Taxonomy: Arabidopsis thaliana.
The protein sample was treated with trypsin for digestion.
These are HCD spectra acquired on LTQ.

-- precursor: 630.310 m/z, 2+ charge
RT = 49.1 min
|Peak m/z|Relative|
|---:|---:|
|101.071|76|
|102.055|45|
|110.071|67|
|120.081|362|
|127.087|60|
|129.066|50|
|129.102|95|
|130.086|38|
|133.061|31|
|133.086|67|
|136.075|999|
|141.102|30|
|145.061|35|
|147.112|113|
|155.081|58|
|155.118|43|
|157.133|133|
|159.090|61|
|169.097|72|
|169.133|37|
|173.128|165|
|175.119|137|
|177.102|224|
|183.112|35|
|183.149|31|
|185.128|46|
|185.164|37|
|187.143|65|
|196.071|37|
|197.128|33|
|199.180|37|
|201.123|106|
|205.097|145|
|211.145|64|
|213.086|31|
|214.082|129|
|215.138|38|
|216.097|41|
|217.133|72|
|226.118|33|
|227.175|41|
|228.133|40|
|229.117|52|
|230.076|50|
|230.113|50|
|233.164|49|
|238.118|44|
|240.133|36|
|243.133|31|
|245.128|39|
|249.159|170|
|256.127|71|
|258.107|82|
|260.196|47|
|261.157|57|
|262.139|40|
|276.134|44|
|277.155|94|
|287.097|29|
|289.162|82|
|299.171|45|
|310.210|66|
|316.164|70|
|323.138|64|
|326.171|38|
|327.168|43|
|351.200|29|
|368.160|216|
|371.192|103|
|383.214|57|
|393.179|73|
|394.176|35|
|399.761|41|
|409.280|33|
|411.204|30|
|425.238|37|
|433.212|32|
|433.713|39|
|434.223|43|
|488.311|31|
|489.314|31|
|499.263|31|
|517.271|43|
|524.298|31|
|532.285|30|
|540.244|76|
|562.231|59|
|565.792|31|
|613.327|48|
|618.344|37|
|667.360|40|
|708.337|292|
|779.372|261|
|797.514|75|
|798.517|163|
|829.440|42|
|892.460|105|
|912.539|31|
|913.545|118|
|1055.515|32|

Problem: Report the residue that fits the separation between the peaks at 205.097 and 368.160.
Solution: They sit 163.063 apart, and that matches tyrosine (Y) (residue mass 163.063).

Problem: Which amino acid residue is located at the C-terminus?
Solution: K = lysine.

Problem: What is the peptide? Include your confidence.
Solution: GFYIAPAFMDK
Confidence: almost certain
Runners-up: none

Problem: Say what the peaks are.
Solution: {"y1": 147.112, "y2": 262.139, "y3": 393.179, "y4": 540.244, "y6": 708.337, "y7": 779.372, "y8": 892.460, "y9": 1055.515, "b2": 205.097, "b3": 368.160, "y1-18": 129.102, "y1-17": 130.086, "a2": 177.102, "int APA": 240.133, "int PAF": 316.164, "int PAFMD": 562.231, "imm. F": 120.081, "imm. Y": 136.075}

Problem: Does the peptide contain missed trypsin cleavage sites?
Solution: No, none.

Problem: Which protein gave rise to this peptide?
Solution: Ribulose bisphosphate carboxylase/oxygenase activase, chloroplastic (RCA, P10896), residues 130 to 140 (shared; other genes: 1).

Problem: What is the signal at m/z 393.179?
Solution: m/z 393.179 is y3: the last 3 residues (MDK), charge 1+.

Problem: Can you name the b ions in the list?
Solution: b2 and b3.